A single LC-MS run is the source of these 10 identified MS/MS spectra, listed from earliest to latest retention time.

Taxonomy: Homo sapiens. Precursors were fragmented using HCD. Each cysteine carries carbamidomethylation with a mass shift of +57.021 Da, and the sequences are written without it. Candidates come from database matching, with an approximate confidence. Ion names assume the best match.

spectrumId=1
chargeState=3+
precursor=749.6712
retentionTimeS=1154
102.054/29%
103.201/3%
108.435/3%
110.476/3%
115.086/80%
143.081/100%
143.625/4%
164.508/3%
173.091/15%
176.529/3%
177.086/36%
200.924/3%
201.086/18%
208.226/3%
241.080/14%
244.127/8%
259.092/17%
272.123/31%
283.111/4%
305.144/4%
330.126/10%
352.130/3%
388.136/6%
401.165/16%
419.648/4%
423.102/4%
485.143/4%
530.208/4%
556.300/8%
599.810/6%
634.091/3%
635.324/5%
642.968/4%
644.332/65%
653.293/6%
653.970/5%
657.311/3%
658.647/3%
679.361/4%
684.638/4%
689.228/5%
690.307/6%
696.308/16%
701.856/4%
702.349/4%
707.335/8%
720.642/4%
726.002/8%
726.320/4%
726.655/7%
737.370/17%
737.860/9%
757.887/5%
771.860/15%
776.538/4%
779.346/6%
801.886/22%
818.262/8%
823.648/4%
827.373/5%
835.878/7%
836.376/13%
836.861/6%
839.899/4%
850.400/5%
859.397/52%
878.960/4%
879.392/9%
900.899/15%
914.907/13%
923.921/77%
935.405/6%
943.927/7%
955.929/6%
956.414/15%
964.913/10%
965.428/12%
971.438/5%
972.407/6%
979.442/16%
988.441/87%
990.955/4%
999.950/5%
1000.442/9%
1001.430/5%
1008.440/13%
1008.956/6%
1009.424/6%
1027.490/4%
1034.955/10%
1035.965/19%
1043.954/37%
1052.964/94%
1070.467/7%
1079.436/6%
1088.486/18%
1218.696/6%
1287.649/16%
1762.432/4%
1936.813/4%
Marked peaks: y2 at 177.09, y4 at 305.14, y12 at 1287.65, y12 2+ at 644.33, y14 2+ at 737.37, y15 2+ at 801.89, y16 2+ at 859.40, y17 2+ at 923.92, y18 2+ at 988.44, y19 2+ at 1052.96, y20 2+ at 1088.49, b2 at 143.08, b3 at 272.12, b4 at 401.17, b5 at 530.21, b16 2+ at 914.91, b18 2+ at 1000.44, b19 2+ at 1035.97, y12-H2O 2+ at 635.32, y18-H2O 2+ at 979.44, y19-H2O 2+ at 1043.95, b20-H2O 2+ at 1070.47, a2 at 115.09, a3 at 244.13, internal-AE-CO at 173.09, internal-AE at 201.09, internal-EE-H2O at 241.08, internal-EE at 259.09, internal-AEE at 330.13, internal-EEE at 388.14, imm E at 102.05
Peptide matches:
* AAEEEDEADPKRQ(+0.98)KTENGASA (85%)
* AAEEEDEADPKRQKTEN(+0.98)GASA (10%)
Bonds covered: 12 of 20
Observed mass: 2245.992 Da
Order not shown by the fragments: A8-D9, P10-E16, S20-A21

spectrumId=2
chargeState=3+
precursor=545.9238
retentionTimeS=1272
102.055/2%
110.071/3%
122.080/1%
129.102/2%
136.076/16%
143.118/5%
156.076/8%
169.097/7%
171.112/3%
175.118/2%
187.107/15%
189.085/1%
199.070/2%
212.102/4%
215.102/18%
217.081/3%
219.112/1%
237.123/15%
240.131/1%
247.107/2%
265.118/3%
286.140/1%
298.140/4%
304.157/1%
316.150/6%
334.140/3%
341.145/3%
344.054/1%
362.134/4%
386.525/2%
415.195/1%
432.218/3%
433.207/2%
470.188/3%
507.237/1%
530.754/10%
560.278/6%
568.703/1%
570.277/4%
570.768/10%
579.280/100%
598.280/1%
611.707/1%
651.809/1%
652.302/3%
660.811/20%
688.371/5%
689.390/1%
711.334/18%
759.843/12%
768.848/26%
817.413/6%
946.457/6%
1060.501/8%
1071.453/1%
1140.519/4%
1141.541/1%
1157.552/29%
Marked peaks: y1 at 175.12, y2 at 304.16, y3 at 432.22, y4 at 560.28, y5 at 688.37, y6 at 817.41, y7 at 946.46, y8 at 1060.50, y8 2+ at 530.75, y9 at 1157.55, y9 2+ at 579.28, y10 2+ at 660.81, y11 2+ at 711.33, y12 2+ at 768.85, b2 at 215.10, b3 at 316.15, y3-NH3 at 415.20, y9-NH3 at 1140.52, y9-H2O 2+ at 570.28, y9-NH3 2+ at 570.77, y10-H2O 2+ at 651.81, y10-NH3 2+ at 652.30, y12-H2O 2+ at 759.84, b3-H2O at 298.14, a2 at 187.11, internal-DT-CO at 189.09, internal-DT-H2O at 199.07, internal-PN at 212.10, internal-DT at 217.08, internal-TY-CO at 237.12, internal-TY-H2O at 247.11, internal-TY at 265.12, internal-PNE at 341.15, internal-PNEE at 470.19, internal-PNEEK at 598.28, imm E at 102.06, imm Y at 136.08
Peptide matches:
* VDTYPNEEKQQER (99%)
Bonds covered: 12 of 12
Observed mass: 1634.750 Da
Order not shown by the fragments: none

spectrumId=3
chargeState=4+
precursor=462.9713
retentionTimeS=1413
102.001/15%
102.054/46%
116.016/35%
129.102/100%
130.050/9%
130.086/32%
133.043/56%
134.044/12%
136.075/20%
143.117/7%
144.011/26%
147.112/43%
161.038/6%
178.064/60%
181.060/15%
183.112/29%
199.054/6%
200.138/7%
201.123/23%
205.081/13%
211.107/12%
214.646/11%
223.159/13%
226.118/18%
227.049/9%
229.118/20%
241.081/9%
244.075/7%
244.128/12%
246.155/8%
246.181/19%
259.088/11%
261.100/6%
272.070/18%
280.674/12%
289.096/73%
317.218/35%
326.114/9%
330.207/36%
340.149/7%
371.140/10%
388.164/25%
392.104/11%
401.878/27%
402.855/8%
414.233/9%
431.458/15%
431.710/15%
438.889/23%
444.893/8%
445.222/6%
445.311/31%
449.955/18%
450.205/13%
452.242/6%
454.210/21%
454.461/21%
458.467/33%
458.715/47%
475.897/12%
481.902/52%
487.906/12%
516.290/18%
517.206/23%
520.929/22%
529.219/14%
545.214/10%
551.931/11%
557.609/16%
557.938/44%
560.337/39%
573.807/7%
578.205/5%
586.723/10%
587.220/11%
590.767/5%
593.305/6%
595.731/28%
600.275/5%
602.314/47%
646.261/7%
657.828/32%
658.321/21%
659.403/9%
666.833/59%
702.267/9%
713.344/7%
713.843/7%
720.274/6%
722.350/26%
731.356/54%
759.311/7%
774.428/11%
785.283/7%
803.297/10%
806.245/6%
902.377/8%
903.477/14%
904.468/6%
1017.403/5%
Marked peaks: y1 at 147.11, y2 at 246.18, y3 at 317.22, y4 at 445.31, y4 2+ at 223.16, y5 at 560.34, y5 2+ at 280.67, y6 at 659.40, y6 2+ at 330.21, y7 at 774.43, y8 at 903.48, y8 2+ at 452.24, y9 2+ at 516.29, y10 2+ at 573.81, y11 2+ at 602.31, y11 3+ at 401.88, y12 2+ at 666.83, y12 3+ at 444.89, y13 2+ at 731.36, y13 3+ at 487.91, y14 3+ at 520.93, b2 at 289.10, b3 at 388.16, b4 at 517.21, b10 2+ at 595.73, y1-H2O at 129.10, y1-NH3 at 130.09, y4-NH3 2+ at 214.65, y11-H2O 2+ at 593.31, y12-H2O 2+ at 657.83, y12-NH3 2+ at 658.32, y13-H2O 2+ at 722.35, b2-NH3 at 272.07, b3-NH3 at 371.14, b9-H2O 2+ at 529.22, b10-H2O 2+ at 586.72, b10-NH3 2+ at 587.22, a1 at 133.04, a2 at 261.10, prec-H2O 4+ at 458.47, prec-NH3 4+ at 458.72, internal-KA at 200.14, internal-VE-CO at 201.12, internal-VE-H2O at 211.11, internal-VE at 229.12, internal-DK at 244.13, internal-VDKA at 414.23, imm E at 102.05, a1 13C at 134.04
Peptide matches:
* CQVEEGDKEDVDKAVK (99%)
Bonds covered: 14 of 15
Observed mass: 1847.856 Da
Order not shown by the fragments: C1-Q2

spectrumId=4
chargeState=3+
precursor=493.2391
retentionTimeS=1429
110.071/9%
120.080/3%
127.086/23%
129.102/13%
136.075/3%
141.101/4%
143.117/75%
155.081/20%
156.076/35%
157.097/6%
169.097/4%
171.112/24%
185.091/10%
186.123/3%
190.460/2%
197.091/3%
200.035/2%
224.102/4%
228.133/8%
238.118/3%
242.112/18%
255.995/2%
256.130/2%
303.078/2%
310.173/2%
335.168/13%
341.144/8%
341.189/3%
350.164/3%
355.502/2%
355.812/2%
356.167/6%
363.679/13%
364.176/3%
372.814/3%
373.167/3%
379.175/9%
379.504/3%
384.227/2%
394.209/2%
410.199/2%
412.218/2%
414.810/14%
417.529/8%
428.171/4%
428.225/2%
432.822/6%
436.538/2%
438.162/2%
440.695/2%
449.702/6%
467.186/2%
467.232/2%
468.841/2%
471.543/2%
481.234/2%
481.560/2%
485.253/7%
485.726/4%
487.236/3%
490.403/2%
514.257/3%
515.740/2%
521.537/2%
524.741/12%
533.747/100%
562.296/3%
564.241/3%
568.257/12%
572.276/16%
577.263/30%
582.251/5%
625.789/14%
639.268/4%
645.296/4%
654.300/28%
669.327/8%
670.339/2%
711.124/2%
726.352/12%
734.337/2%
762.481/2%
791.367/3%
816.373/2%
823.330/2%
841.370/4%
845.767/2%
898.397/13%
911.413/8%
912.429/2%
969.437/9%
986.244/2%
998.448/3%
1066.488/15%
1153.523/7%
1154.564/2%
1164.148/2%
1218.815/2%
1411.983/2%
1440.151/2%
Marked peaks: y1 at 156.08, y3 at 341.19, y4 at 428.23, y6 at 572.28, y7 at 669.33, y7 2+ at 335.17, y8 at 726.35, y8 2+ at 363.68, y9 at 841.37, y10 at 898.40, y10 2+ at 449.70, y11 at 969.44, y12 at 1066.49, y12 2+ at 533.75, y13 at 1153.52, y13 2+ at 577.26, y14 2+ at 625.79, y14 3+ at 417.53, y15 2+ at 654.30, y15 3+ at 436.54, b2 at 171.11, b3 at 228.13, b5 at 412.22, y5-H2O at 467.23, y10-H2O 2+ at 440.70, y12-H2O 2+ at 524.74, y13-H2O 2+ at 568.26, y15-H2O 2+ at 645.30, b5-H2O at 394.21, b7-H2O at 562.30, b9-H2O at 734.34, b10-H2O at 791.37, a2 at 143.12, prec-H2O 3+ at 487.24, internal-GP-CO at 127.09, internal-PA-CO at 141.10, internal-GP at 155.08, internal-PS-CO at 157.10, internal-PA at 169.10, internal-PS at 185.09, internal-GK at 186.12, internal-GPS-H2O at 224.10, internal-SPA-H2O at 238.12, internal-GPS at 242.11, internal-SPA at 256.13, internal-PAGD at 341.14, internal-PSPAG at 410.20, internal-PSGSGK at 514.26, imm H at 110.07
Peptide matches:
* GLGPSPAGDGPSGSGKH (99%)
Bonds covered: 13 of 16
Observed mass: 1476.695 Da
Order not shown by the fragments: G1-L2, S12-G13, G15-K16

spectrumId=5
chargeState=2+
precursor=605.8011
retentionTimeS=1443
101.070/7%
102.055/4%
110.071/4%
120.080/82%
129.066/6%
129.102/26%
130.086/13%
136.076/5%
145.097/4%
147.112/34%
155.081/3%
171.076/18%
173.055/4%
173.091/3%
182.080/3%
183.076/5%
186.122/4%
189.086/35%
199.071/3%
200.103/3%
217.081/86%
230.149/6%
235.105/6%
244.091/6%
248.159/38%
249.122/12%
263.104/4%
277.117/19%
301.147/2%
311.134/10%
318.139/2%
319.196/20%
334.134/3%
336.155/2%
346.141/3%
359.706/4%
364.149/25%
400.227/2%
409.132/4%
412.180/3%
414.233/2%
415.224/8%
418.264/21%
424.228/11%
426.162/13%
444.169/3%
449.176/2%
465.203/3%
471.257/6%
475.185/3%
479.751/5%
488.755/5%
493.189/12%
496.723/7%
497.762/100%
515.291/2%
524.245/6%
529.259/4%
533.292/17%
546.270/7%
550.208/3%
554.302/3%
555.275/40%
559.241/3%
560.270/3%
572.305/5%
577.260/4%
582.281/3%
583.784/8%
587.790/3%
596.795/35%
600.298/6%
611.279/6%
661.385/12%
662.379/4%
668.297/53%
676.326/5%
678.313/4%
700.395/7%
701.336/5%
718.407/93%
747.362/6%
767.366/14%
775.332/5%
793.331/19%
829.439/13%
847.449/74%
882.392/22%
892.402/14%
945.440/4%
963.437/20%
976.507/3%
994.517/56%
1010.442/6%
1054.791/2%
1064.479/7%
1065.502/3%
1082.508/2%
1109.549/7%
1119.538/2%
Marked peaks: y1 at 147.11, y2 at 248.16, y3 at 319.20, y4 at 418.26, y5 at 533.29, y6 at 661.39, y7 at 718.41, y7 2+ at 359.71, y8 at 847.45, y8 2+ at 424.23, y9 at 994.52, y9 2+ at 497.76, y10 at 1109.55, y10 2+ at 555.28, b2 at 217.08, b3 at 364.15, b4 at 493.19, b5 at 550.21, b6 at 678.31, b7 at 793.33, b8 at 892.40, b9 at 963.44, b10 at 1064.48, y1-H2O at 129.10, y1-NH3 at 130.09, y2-H2O at 230.15, y7-H2O at 700.40, y8-H2O at 829.44, y8-H2O 2+ at 415.22, y9-H2O at 976.51, y9-H2O 2+ at 488.76, y10-H2O 2+ at 546.27, b2-H2O at 199.07, b3-H2O at 346.14, b4-H2O at 475.19, a2 at 189.09, a3 at 336.16, prec-H2O 2+ at 596.80, internal-AT-CO at 145.10, internal-AT-H2O at 155.08, internal-AT at 173.09, internal-GK at 186.12, internal-DF-CO at 235.11, internal-FE-CO at 249.12, internal-DF at 263.10, internal-FE at 277.12, internal-GKD at 301.15, internal-KDVA at 414.23, imm E at 102.06, imm F at 120.08
Peptide matches:
* TDFEGKDVATK (99%)
Bonds covered: 10 of 10
Observed mass: 1209.588 Da
Order not shown by the fragments: none

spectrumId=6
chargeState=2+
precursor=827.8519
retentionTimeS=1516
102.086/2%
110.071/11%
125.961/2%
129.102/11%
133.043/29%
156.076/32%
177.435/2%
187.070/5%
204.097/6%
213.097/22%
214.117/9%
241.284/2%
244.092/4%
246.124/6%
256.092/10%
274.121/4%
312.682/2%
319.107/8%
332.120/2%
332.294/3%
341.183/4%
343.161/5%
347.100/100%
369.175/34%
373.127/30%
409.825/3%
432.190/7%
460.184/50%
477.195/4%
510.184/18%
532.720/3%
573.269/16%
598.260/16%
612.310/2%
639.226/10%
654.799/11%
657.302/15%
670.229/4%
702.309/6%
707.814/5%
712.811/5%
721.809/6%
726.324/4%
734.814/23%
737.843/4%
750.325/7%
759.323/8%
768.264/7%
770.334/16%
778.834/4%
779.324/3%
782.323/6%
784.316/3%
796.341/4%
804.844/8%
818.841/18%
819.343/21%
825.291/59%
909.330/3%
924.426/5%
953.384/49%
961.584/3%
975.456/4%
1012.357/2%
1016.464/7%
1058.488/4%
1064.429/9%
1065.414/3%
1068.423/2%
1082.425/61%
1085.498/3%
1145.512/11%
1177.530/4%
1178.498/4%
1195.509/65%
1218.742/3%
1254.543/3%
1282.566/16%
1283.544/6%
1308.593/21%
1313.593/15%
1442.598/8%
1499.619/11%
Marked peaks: y1 at 156.08, y2 at 213.10, y3 at 373.13, y4 at 510.18, y5 at 639.23, y6 at 768.26, y7 at 825.29, y8 at 953.38, y8 2+ at 477.20, y9 at 1082.43, y10 at 1195.51, y10 2+ at 598.26, y11 at 1308.59, y11 2+ at 654.80, y12 2+ at 734.81, y13 2+ at 770.33, b2 at 187.07, b3 at 347.10, b4 at 460.18, b5 at 573.27, b6 at 702.31, b9 at 1016.46, b10 at 1145.51, b11 at 1282.57, b12 at 1442.60, b12 2+ at 721.81, b13 at 1499.62, a3 at 319.11, a4 at 432.19, prec-H2O 2+ at 818.84, internal-CI-CO at 246.12, internal-CI at 274.12, imm H at 110.07, imm C(cam) at 133.04, prec-H2O 2+ 13C at 819.34
Peptide matches:
* DACIIEKGEEHCGH (99%)
Bonds covered: 13 of 13
Observed mass: 1653.689 Da
Order not shown by the fragments: none

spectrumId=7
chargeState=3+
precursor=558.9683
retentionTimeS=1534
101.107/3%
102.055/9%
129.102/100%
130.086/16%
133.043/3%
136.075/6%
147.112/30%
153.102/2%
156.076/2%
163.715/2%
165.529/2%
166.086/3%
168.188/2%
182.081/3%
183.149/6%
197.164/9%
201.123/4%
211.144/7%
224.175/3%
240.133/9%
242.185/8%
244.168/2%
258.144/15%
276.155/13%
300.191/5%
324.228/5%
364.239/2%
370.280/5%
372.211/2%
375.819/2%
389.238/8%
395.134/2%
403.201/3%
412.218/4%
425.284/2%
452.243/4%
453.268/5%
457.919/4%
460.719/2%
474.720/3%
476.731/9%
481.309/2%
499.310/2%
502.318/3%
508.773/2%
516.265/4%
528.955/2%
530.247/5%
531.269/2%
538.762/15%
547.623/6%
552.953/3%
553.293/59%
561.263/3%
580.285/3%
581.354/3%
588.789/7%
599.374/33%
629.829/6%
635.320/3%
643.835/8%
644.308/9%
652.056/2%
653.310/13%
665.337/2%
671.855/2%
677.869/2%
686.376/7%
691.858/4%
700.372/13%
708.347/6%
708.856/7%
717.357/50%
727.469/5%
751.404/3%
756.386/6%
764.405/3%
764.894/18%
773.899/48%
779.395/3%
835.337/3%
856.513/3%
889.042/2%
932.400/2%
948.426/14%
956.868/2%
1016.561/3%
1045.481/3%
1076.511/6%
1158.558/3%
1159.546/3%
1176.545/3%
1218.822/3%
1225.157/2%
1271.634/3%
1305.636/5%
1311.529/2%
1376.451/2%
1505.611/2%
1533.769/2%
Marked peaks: y1 at 147.11, y2 at 276.16, y3 at 389.24, y4 at 502.32, y5 at 599.37, y5 2+ at 300.19, y6 at 727.47, y6 2+ at 364.24, y7 at 856.51, y8 2+ at 508.77, y9 2+ at 588.79, y10 2+ at 653.31, y11 2+ at 717.36, y12 2+ at 773.90, y12 3+ at 516.27, b2 at 242.19, b3 at 370.28, b7 at 948.43, b7 2+ at 474.72, b8 at 1076.51, b8 2+ at 538.76, b10 2+ at 643.84, b11 2+ at 700.37, b12 2+ at 764.89, y1-H2O at 129.10, y1-NH3 at 130.09, y2-H2O at 258.14, y3-NH3 at 372.21, y9-H2O at 1158.56, y9-NH3 at 1159.55, y10-H2O 2+ at 644.31, y11-H2O 2+ at 708.35, b2-H2O at 224.18, b4-H2O at 481.31, b8-NH3 2+ at 530.25, b10-NH3 2+ at 635.32, b11-NH3 2+ at 691.86, b12-NH3 2+ at 756.39, a1 at 101.11, prec-NH3 3+ at 553.29, internal-PL-CO at 183.15, internal-PL at 211.14, internal-PLL at 324.23, internal-PLLE at 453.27, imm E at 102.06, imm C(cam) at 133.04
Peptide matches:
* KLKECCEKPLLEK (99%)
Bonds covered: 12 of 12
Observed mass: 1673.883 Da
Order not shown by the fragments: none

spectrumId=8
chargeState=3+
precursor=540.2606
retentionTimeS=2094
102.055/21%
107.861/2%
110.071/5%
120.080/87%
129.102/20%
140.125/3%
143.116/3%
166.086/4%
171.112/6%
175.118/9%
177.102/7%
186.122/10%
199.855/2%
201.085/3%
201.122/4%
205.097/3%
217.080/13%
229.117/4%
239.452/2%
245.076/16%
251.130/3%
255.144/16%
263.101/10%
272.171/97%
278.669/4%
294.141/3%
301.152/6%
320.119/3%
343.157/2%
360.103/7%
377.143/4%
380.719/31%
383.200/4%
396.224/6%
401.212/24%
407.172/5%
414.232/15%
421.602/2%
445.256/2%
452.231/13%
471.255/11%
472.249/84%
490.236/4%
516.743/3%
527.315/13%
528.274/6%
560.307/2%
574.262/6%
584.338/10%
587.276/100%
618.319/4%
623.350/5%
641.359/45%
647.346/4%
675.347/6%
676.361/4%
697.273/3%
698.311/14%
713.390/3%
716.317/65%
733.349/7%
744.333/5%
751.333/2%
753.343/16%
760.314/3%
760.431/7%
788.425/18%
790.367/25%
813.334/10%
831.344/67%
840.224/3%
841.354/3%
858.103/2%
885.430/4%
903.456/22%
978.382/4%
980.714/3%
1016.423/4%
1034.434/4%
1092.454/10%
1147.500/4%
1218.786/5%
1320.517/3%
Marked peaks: y1 at 175.12, y2 at 272.17, y3 at 401.21, y4 at 472.25, y5 at 587.28, y5 2+ at 294.14, y6 at 716.32, y7 at 831.34, y10 at 1092.45, y14 2+ at 753.34, b2 at 171.11, b4 at 414.23, b5 at 527.32, b6 at 584.34, b7 at 641.36, b8 at 788.43, b9 at 903.46, b9 2+ at 452.23, b11 2+ at 574.26, y2-NH3 at 255.14, y3-H2O at 383.20, y6-H2O at 698.31, y7-H2O at 813.33, y7-H2O 2+ at 407.17, y14-H2O 2+ at 744.33, b4-H2O at 396.22, b7-H2O at 623.35, a2 at 143.12, a8 at 760.43, internal-GF-CO at 177.10, internal-GK at 186.12, internal-AE at 201.09, internal-DL-CO at 201.12, internal-GF at 205.10, internal-DE-CO at 217.08, internal-DL at 229.12, internal-DE at 245.08, internal-FD at 263.10, internal-GKD at 301.15, internal-DLGG at 343.16, internal-DED at 360.10, internal-GGFD at 377.14, imm E at 102.06, imm F at 120.08
Peptide matches:
* LGKDLGGFDEDAEPR (99%)
Bonds covered: 13 of 14
Observed mass: 1617.760 Da
Order not shown by the fragments: K3-D4

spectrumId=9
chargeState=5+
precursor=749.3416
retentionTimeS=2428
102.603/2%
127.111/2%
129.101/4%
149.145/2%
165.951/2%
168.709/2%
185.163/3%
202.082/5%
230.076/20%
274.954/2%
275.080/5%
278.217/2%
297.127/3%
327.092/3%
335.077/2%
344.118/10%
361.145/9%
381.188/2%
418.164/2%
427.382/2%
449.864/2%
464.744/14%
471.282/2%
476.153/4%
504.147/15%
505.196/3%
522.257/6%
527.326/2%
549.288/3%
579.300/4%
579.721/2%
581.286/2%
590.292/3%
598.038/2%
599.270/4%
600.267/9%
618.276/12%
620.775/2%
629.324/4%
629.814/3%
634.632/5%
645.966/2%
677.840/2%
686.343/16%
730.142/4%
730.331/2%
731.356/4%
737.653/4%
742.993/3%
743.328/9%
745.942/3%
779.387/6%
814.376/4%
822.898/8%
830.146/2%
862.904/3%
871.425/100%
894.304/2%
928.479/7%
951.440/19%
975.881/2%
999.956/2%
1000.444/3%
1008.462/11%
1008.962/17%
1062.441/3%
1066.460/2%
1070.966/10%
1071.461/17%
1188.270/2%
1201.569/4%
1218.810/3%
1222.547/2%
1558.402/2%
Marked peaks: y7 at 928.48, y7 2+ at 464.74, y8 2+ at 522.26, y10 2+ at 629.32, y11 2+ at 686.34, y12 2+ at 779.39, y13 2+ at 822.90, y14 2+ at 871.43, y14 3+ at 581.29, y15 2+ at 951.44, y15 3+ at 634.63, y16 2+ at 1008.46, y14-NH3 2+ at 862.90, y16-NH3 2+ at 999.96, internal-ND-CO at 202.08, internal-ND at 230.08, internal-NC at 275.08, internal-NDN at 344.12, internal-NDNC at 504.15, y16 2+ 13C at 1008.96
Peptide matches:
* NPWGEVEWTGRWNDNCPSWNTIDPEERERL (90%)
Bonds covered: 9 of 29
Observed mass: 3741.672 Da
Order not shown by the fragments: N1-D14, T21-I22, P24-L30

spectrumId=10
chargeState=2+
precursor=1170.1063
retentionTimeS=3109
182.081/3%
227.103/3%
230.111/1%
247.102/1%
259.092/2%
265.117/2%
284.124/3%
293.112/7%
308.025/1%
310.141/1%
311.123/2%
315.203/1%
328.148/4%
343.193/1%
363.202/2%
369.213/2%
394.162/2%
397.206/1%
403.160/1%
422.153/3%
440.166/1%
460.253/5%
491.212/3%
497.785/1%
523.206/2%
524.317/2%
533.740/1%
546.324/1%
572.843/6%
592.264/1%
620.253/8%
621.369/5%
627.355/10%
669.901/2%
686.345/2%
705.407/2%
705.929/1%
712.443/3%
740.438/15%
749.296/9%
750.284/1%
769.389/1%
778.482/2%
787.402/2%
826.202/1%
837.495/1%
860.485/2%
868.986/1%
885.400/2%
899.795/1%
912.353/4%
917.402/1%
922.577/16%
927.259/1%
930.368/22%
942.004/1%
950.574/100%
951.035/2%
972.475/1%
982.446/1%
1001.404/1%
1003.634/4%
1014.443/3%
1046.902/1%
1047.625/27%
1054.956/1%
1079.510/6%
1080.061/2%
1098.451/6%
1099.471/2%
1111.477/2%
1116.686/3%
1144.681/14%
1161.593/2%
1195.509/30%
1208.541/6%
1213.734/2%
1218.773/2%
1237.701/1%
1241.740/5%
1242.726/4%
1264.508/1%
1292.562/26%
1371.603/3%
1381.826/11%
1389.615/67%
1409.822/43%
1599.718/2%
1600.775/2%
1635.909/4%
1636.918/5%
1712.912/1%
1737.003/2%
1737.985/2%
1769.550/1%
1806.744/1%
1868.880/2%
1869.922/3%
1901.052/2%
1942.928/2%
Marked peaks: y1 at 182.08, y2 at 311.12, y3 at 440.17, y7 at 930.37, y8 at 1001.40, y9 at 1098.45, y10 at 1195.51, y11 at 1292.56, y12 at 1389.62, b3 at 230.11, b4 at 343.19, b6 at 627.36, b7 at 740.44, b8 at 837.50, b9 at 950.57, b10 at 1047.63, b10 2+ at 524.32, b11 at 1144.68, b11 2+ at 572.84, b12 at 1241.74, b12 2+ at 621.37, b13 2+ at 669.90, b14 at 1409.82, b14 2+ at 705.41, b16 at 1635.91, b17 2+ at 868.99, y2-H2O at 293.11, y3-H2O at 422.15, y7-H2O at 912.35, y12-H2O at 1371.60, b18-NH3 2+ at 942.00, a4 at 315.20, a7 at 712.44, a9 at 922.58, a11 at 1116.69, a12 at 1213.73, a14 at 1381.83, prec-NH3 2+ at 1161.59, internal-PE at 227.10, internal-EE at 259.09, internal-TY at 265.12, internal-PET-H2O at 310.14, internal-PET at 328.15, internal-PPPA at 363.20, internal-ETY at 394.16, internal-PPPPA at 460.25, internal-PETY at 491.21, internal-PETYE at 620.25, internal-PETYEE at 749.30, b16 13C at 1636.92
Peptide matches:
* TAGIQRIPLPPPPAPETYEEY (90%)
Bonds covered: 16 of 20
Observed mass: 2338.198 Da
Order not shown by the fragments: T1-G3, Q5-R6, P15-E16